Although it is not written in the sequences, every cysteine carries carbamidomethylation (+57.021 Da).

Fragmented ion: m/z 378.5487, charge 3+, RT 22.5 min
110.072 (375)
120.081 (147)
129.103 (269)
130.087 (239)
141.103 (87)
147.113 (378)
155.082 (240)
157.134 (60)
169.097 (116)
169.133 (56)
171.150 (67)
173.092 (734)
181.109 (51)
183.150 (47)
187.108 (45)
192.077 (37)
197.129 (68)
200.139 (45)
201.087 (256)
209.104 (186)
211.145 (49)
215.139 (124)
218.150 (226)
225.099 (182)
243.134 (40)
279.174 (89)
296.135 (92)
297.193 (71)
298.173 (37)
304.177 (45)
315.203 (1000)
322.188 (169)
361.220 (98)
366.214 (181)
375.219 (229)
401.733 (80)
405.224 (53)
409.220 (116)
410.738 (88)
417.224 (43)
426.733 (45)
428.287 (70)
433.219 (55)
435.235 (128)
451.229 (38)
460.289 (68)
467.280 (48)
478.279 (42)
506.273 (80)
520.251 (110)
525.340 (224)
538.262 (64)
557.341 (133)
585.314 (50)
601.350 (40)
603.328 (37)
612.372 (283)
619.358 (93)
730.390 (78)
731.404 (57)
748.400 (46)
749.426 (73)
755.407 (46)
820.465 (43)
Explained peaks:
m/z 315.20: y3
m/z 173.09: a2
m/z 147.11: y1
m/z 110.07: imm H
m/z 612.37: y6
m/z 129.10: y1-H2O
m/z 201.09: b2
m/z 130.09: y1-NH3
m/z 375.22: y7^2
m/z 218.15: y2
m/z 525.34: y5
m/z 209.10: internal-AH
m/z 225.10: internal-HS
m/z 366.21: y7-H2O^2
m/z 322.19: internal-LAH
m/z 435.24: internal-HSPL
m/z 215.14: internal-EL-CO
m/z 169.10: internal-PA
m/z 409.22: internal-LAHS
m/z 296.14: internal-AHS
m/z 410.74: y8^2
m/z 141.10: internal-PA-CO
m/z 401.73: y8-H2O^2
m/z 749.43: y7
m/z 297.19: y3-H2O
m/z 428.29: y4
m/z 181.11: internal-AH-CO
m/z 211.15: internal-PL
m/z 467.28: y9^2
m/z 183.15: internal-PL-CO
m/z 200.14: y2-H2O
m/z 820.47: y8
m/z 243.13: internal-EL
m/z 451.23: internal-ELAH
m/z 298.17: y3-NH3
Best hit: AELAHSPLPAK
Confidence in the match: 0.99
Modified residues: none
Elemental formula: C51H84N14O15
Monoisotopic mass: 1132.6241 Da
Explained intensity: 75%
Cleavages seen: 9 of 10
Measured neutral mass: 1132.624 Da

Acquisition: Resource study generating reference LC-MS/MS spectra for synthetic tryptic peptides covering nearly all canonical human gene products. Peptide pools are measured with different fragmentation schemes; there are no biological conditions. Sample details: run type: standard. Fragmentation was carried out by HCD. Source: synthetic peptides.